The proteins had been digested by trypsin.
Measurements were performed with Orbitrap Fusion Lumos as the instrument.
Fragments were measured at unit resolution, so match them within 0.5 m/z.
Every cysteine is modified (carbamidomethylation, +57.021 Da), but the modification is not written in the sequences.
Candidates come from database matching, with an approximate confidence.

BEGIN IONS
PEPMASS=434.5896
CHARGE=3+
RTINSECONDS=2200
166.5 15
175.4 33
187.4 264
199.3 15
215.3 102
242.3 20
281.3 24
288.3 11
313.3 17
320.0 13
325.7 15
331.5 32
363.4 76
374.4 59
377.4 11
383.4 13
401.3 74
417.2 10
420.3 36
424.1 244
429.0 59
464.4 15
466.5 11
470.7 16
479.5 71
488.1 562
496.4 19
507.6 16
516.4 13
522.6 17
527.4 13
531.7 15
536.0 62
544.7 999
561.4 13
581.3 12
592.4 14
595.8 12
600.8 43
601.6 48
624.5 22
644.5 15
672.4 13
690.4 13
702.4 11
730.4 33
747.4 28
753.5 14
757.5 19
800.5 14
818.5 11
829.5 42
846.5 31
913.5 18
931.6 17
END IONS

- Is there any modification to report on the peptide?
  No modifications to list.

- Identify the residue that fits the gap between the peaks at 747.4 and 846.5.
  The observed gap, 99.1, agrees with the residue mass of valine (V), 99.1.

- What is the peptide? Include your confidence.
  1. TLIKVGETERR (99%)

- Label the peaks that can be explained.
  y1 (175.4), y2 (331.5), y4^2 (281.3), y6 (747.4), y6^2 (374.4), y7 (846.5), y7^2 (424.1), y8^2 (488.1), y9^2 (544.7), y10^3 (401.3), b2 (215.3), y7-NH3 (829.5), a2 (187.4), prec-H2O^3 (429.0)

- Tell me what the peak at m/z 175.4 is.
  m/z 175.4, ion y1, the last residue (R), charge 1+.

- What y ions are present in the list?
  y1, y2, y4, y6, y7, y8, y9 and y10.